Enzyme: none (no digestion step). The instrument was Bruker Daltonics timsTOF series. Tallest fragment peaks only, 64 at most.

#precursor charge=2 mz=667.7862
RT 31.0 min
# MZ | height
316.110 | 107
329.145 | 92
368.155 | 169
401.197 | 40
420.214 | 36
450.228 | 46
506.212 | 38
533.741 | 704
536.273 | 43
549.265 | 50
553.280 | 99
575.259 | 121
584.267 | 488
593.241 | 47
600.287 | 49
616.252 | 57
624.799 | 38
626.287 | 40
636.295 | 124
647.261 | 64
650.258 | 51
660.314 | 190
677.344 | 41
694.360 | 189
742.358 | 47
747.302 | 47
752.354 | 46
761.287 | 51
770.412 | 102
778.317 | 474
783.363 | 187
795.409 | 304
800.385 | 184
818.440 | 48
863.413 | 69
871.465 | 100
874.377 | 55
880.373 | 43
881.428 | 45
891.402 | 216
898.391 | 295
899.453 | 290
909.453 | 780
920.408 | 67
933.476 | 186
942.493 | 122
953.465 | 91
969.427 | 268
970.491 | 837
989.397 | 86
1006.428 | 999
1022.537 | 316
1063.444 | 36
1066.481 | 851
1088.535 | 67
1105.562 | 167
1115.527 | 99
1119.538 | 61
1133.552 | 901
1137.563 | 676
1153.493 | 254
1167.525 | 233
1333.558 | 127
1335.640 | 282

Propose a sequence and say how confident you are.
  KMMDSGQIDFY [confident, 99%]

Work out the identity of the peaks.
y2: 329.15
b4: 506.21
b5: 593.24
b6: 650.26
b7: 778.32
b8: 891.40
b9: 1006.43
b10: 1153.49
b7-NH3: 761.29
b8-NH3: 874.38
b9-NH3: 989.40
a8: 863.41

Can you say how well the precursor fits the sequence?
The error is -7.8 ppm, given a calculated m/z of 667.7914.

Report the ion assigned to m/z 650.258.
m/z 650.258 corresponds to b6, i.e. the first 6 residues (KMMDSG), charge 1+.

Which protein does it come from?
Glucocorticoid modulatory element-binding protein 1 (GMEB1, Q9Y692), residues 158 to 168.